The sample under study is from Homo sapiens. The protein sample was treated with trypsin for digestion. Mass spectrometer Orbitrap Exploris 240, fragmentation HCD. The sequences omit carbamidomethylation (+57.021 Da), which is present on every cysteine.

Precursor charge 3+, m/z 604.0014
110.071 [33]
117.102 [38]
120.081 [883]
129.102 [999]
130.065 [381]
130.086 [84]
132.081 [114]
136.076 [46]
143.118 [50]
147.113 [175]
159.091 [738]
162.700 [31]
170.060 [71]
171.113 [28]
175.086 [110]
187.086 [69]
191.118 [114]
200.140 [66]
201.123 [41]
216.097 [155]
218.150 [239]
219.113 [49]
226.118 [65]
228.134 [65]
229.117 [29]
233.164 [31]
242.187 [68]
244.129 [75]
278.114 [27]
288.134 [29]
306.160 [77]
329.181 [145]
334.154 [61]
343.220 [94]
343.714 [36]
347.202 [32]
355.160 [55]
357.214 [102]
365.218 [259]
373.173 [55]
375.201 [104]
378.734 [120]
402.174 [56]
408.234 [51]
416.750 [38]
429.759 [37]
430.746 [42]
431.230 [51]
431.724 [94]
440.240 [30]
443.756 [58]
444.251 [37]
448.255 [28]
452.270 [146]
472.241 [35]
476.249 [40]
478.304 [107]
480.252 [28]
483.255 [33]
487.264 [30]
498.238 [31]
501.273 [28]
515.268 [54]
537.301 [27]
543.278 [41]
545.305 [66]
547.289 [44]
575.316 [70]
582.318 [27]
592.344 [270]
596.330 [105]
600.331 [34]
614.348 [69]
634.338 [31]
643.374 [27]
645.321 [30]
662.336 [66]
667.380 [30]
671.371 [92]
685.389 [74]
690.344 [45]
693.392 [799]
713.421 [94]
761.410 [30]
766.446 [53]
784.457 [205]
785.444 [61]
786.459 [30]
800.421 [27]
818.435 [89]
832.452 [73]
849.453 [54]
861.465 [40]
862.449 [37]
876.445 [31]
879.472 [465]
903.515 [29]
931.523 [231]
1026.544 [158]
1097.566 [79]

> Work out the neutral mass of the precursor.
Subtract 1.00728 from the m/z and multiply the result by 3: 1808.982 Da.

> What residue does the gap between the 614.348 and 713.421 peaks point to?
The gap equals 99.073 and corresponds to valine (V), which has a residue mass of 99.068.

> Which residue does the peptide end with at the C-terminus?
K = lysine.

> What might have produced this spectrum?
LKDKEVAFWTNLFAK (confidence 0.99)

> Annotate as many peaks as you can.
imm. F = 120.081, y1-H2O+ = 129.102, y1-NH3+ = 130.086, internal VA-CO = 143.118, y1+ = 147.113, imm. W = 159.091, internal VA = 171.113, internal AF-CO = 191.118, y2-H2O+ = 200.140, y2-NH3+ = 201.123, internal TN = 216.097, y2+ = 218.150, internal AF = 219.113, internal NL = 228.134, internal EV = 229.117, b2+ = 242.187, internal KD = 244.129, internal WT = 288.134, internal FW-CO = 306.160, internal TNL = 329.181, internal FW = 334.154, y6++ = 347.202, internal DKE-H2O = 355.160, b3+ = 357.214, y3+ = 365.218, internal DKE = 373.173, internal NLF = 375.201, internal WTN = 402.174, y7-H2O++ = 431.230, y7-NH3++ = 431.724, y7++ = 440.240, internal DKEV = 472.241, internal TNLF = 476.249, y4+ = 478.304, y5-NH3+ = 575.316, y5+ = 592.344, b5+ = 614.348, y6+ = 693.392, b6+ = 713.421, b7-H2O+ = 766.446, b7+ = 784.457, b14++ = 832.452, y7-H2O+ = 861.465, y7-NH3+ = 862.449, y7+ = 879.472, b8+ = 931.523, y8+ = 1026.544, y9+ = 1097.566

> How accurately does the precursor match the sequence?
Against the calculated m/z of 604.0014, the error is -0.1 ppm.

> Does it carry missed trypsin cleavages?
The count is 2, after K2 and K4.